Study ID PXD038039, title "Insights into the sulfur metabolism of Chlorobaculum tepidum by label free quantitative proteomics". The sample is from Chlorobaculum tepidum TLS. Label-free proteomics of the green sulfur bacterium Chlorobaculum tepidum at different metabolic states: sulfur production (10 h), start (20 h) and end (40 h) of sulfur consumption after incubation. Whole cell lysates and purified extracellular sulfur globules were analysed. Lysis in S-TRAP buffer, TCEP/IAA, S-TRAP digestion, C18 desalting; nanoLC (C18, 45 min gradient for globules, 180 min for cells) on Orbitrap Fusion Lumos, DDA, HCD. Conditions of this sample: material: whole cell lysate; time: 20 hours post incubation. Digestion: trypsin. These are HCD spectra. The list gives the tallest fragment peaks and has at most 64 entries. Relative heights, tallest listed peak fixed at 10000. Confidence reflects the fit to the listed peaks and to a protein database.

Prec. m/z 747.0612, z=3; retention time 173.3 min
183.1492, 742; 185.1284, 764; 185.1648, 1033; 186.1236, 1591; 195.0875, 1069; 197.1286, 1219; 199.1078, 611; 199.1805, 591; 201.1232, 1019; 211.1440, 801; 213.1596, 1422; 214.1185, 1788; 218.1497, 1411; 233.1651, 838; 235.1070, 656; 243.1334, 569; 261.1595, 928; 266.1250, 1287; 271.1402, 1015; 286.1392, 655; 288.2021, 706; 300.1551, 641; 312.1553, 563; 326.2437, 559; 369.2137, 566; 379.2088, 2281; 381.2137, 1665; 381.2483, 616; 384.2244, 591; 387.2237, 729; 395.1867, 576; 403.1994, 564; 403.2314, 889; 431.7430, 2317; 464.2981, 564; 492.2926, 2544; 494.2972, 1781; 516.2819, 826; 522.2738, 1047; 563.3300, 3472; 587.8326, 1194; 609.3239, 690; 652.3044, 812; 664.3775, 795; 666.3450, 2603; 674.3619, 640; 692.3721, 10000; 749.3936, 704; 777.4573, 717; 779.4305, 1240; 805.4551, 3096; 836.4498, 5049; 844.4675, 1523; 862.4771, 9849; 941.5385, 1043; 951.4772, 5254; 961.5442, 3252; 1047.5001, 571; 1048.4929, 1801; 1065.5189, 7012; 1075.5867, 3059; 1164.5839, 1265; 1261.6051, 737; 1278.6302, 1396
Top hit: HGALLAELGVNVNN[+0.9840]GLGDLYAK [99%]
Molecular formula: C99H159N27O32
Calculated monoisotopic mass: 2238.1644 Da
Mass error: -1.2 ppm
Cleavages seen: 19 of 21
Taxon: Chlorobaculum tepidum
Measured neutral mass: 2238.162 Da
Residues whose order the peaks leave open: H1-G2, A21-K22
Annotation:
- int. AL, 185.13
- int. VN-CO, 186.12
- b2, 195.09
- y2-NH3, 201.12
- int. VN, 214.12
- y2, 218.15
- int. YA, 235.11
- int. EL, 243.13
- b3, 266.13
- int. GVN, 271.14
- int. N[+0.9840]GL, 286.14
- int. ELG, 300.16
- b4, 379.21
- y3, 381.21
- int. LGVN, 384.22
- b8++, 403.23
- b9++, 431.74
- a5, 464.30
- b5, 492.29
- y4, 494.30
- b6, 563.33
- b12++, 587.83
- y5, 609.32
- a7, 664.38
- y6, 666.35
- b7-H2O, 674.36
- b7, 692.37
- a8, 777.46
- y7, 779.43
- b8, 805.46
- y8, 836.45
- b9-H2O, 844.47
- b9, 862.48
- y9, 951.48
- b10, 961.54
- y10-H2O, 1047.50
- y10-NH3, 1048.49
- y10, 1065.52
- b11, 1075.59
- y11, 1164.58
- y12-NH3, 1261.61
- y12, 1278.63